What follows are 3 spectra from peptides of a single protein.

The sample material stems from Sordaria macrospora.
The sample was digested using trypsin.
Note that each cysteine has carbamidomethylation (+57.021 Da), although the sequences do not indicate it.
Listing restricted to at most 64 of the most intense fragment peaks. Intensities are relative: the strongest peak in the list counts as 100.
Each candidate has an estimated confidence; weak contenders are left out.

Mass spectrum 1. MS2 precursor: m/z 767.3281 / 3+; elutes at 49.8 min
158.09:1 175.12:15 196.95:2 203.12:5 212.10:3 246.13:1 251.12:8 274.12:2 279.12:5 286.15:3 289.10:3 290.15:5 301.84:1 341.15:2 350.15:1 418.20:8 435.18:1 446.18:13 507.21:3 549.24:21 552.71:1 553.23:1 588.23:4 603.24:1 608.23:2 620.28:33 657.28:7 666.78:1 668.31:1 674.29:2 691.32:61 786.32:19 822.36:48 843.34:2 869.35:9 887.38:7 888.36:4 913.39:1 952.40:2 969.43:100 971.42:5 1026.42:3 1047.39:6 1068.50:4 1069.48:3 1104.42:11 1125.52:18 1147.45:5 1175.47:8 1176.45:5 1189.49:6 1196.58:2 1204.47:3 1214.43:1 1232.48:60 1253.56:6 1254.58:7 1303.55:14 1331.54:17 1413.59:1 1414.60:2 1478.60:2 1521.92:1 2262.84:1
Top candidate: RECPNETCGAGVFMAAMQDR
ID confidence: very high, 99%
Peak labels:
175.12,y1 +R
290.15,y2 +D
418.20,y3 +Q
549.24,y4 +M
620.28,y5 +A
691.32,y6 +A
822.36,y7 +M
969.43,y8 +F
1068.50,y9 +V
1125.52,y10 +G
1253.56,y12 +GA
1413.59,y13 +C
286.15,b2 +RE
446.18,b3 +C
657.28,b5 +PN
786.32,b6 +E
887.38,b7 +T
1047.39,b8 +C
1104.42,b9 +G
552.71,b9 2+
1175.47,b10 +A
588.23,b10 2+
1232.48,b11 +G
1331.54,b12 +V
1478.60,b13 +F
158.09,y1-NH3
674.29,y6-NH3
952.40,y8-NH3
869.35,b7-H2O
435.18,b7-H2O 2+
608.23,b11-NH3 2+
1303.55,a12
212.10,int(PN)
251.12,int(FM-CO)
274.12,int(MAA)
279.12,int(FM)
289.10,int(CGA)
341.15,int(PNE)
350.15,int(FMA)
1414.60,y13 isotope

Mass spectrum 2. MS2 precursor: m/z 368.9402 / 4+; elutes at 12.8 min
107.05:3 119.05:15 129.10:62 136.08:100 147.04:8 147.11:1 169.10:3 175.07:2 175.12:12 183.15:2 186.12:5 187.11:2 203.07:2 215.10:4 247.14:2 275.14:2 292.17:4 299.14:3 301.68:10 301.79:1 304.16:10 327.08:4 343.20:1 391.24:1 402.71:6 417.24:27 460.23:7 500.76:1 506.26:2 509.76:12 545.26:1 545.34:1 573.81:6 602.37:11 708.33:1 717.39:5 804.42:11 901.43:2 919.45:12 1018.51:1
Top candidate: YYKVDSDGKIER
ID confidence: very high, 99%
Peak labels:
175.12,y1 +R
304.16,y2 +E
417.24,y3 +I
545.34,y4 +K
602.37,y5 +G
301.68,y5 2+
717.39,y6 +D
804.42,y7 +S
402.71,y7 2+
919.45,y8 +D
460.23,y8 2+
1018.51,y9 +V
509.76,y9 2+
573.81,y10 2+ +K
901.43,y8-H2O
500.76,y9-H2O 2+
299.14,a2
175.07,int(DS-CO)
186.12,int(GK)
187.11,int(VD-CO)
203.07,int(DS)
215.10,int(VD)
292.17,int(YK)
343.20,int(KVD)
391.24,int(YKV)
506.26,int(YKVD)
136.08,imm. Y

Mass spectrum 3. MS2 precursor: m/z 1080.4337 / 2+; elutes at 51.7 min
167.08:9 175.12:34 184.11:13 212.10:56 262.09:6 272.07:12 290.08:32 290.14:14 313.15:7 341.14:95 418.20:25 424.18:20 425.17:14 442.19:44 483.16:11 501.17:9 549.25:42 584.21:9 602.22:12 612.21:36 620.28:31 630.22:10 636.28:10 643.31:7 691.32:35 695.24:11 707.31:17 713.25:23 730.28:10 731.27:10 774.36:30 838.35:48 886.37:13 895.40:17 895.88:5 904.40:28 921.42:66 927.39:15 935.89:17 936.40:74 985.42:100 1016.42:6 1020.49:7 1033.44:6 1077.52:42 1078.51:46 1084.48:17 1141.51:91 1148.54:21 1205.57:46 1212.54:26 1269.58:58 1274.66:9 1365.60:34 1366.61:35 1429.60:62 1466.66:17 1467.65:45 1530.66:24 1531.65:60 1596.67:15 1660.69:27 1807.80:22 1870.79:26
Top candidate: ECPNETCGAGVFM[Oxidation]AAMQDR
ID confidence: very high, 99%
Peak labels:
175.12,y1 +R
290.14,y2 +D
418.20,y3 +Q
549.25,y4 +M
620.28,y5 +A
691.32,y6 +A
838.35,y7 +M[Oxidation]
985.42,y8 +F
1084.48,y9 +V
1141.51,y10 +G
1212.54,y11 +A
1269.58,y12 +G
1429.60,y13 +C
1530.66,y14 +T
1870.79,y17 +PNE
935.89,y17 2+
290.08,b2 +EC
501.17,b4 +PN
630.22,b5 +E
731.27,b6 +T
774.36,y7-CH4SO
921.42,y8-CH4SO
1020.49,y9-CH4SO
1077.52,y10-CH4SO
1205.57,y12-CH4SO
1365.60,y13-CH4SO
927.39,y17-NH3 2+
272.07,b2-H2O
483.16,b4-H2O
612.21,b5-H2O
713.25,b6-H2O
262.09,a2
602.22,a5
184.11,int(PN-CO)
212.10,int(PN)
341.14,int(PNE)
442.19,int(PNET)
1078.51,y10-CH4SO isotope
1366.61,y13-CH4SO isotope

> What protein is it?
Ubiquitin-like domain-containing protein (SMACR_06073, A0A8S8ZHF3).

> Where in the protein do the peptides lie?
YYKVDSDGKIER (105-116), RECPNETCGAGVFMAAMQDR (119-138), ECPNETCGAGVFMAAMQDR (120-138).

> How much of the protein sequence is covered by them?
32 of 154 residues covered (21%).